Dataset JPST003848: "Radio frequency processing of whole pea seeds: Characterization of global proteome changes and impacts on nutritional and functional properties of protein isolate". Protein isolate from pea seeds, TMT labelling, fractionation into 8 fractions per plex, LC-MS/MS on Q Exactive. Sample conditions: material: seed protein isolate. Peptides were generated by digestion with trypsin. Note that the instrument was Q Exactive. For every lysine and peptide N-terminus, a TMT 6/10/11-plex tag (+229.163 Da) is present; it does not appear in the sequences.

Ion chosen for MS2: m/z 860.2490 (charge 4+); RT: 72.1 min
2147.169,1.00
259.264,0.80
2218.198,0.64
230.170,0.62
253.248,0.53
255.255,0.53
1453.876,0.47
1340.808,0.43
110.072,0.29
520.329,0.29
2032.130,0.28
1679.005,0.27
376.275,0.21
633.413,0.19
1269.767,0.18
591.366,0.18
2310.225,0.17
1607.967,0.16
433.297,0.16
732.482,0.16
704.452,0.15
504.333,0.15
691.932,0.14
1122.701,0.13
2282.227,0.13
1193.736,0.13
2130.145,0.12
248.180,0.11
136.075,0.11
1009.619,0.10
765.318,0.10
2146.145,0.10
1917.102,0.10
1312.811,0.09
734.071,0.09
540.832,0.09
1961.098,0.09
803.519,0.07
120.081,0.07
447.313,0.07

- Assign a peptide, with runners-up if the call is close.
  * SKPHTIFLPQHTDADYILVVLSGKA (99%)

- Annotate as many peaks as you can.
    110.07 immonium H
  120.08 immonium F
  136.08 immonium Y
  230.17 whole tag
  447.31 y2
  504.33 y3
  591.37 y4
  691.93 b8++
  704.45 y5
  803.52 y6
  1009.62 b5
  1122.70 b6
  1269.77 b7
  1607.97 b10
  1961.10 b13
  2032.13 b14
  2130.15 b15-NH3
  2147.17 b15
  2282.23 a16
  2310.23 b16

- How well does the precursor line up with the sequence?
  The computed m/z is 860.2496; the error is therefore -0.6 ppm.

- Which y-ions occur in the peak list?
  y2, y3, y4, y5 and y6.